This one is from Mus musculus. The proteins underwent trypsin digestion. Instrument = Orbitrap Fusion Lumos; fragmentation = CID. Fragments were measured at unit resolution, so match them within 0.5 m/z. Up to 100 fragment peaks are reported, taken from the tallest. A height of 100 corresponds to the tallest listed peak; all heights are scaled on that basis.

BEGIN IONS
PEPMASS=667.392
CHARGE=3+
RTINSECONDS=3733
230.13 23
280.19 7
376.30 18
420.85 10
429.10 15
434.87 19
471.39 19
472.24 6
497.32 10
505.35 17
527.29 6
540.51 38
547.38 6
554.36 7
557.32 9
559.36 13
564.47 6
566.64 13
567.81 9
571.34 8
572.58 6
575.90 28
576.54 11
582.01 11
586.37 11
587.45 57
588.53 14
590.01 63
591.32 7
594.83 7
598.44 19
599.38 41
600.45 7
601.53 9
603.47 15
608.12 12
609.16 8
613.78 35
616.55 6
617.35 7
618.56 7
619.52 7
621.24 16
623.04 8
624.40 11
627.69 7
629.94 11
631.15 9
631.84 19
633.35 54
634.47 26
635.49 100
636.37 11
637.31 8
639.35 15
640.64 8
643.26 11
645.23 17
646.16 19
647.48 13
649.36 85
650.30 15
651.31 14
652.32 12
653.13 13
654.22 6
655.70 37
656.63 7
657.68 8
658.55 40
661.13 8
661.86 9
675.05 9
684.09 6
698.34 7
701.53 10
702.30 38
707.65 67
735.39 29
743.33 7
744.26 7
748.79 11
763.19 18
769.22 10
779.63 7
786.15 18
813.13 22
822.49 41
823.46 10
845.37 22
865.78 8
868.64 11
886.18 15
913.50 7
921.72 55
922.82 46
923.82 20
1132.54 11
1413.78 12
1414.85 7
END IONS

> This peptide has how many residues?
It has 12 residues.

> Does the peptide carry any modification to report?
Yes, modified as follows: a TMT 6/10/11-plex tag on the N-terminus, a TMT 6/10/11-plex tag on K1 and a TMT 6/10/11-plex tag on K12.

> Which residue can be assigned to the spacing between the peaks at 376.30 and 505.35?
Delta = 129.05; match: glutamate (E) (residue mass 129.04).

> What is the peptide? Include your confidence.
- (+229.16)-K(+229.16)PPSPNVSTEEK(+229.16) | 0.99

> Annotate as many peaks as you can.
ion	m/z
y11²⁺	707.65
b7²⁺	590.01
b1	587.45
y6	921.72
b8²⁺	633.35
y5	822.49
y10²⁺	658.55
b6²⁺	540.51
y4	735.39
b11²⁺	813.13
b4²⁺	434.87
y1	376.30
y2	505.35
b1+i	588.53
y11	1413.78
b4	868.64
y8	1132.54
b10²⁺	748.79
y5+i	823.46
b9-H2O²⁺	675.05
y11+i	1414.85
y3-NH3	617.35
b9²⁺	684.09

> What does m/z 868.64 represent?
m/z 868.64 is labelled b4, which refers to the first 4 residues (KPPS), charge 1+.

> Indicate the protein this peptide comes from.
Type II inositol 3,4-bisphosphate 4-phosphatase (Inpp4b, Q6P1Y8), residues 467 to 478.

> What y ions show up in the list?
y1, y2, y4, y5, y6, y8, y10 and y11.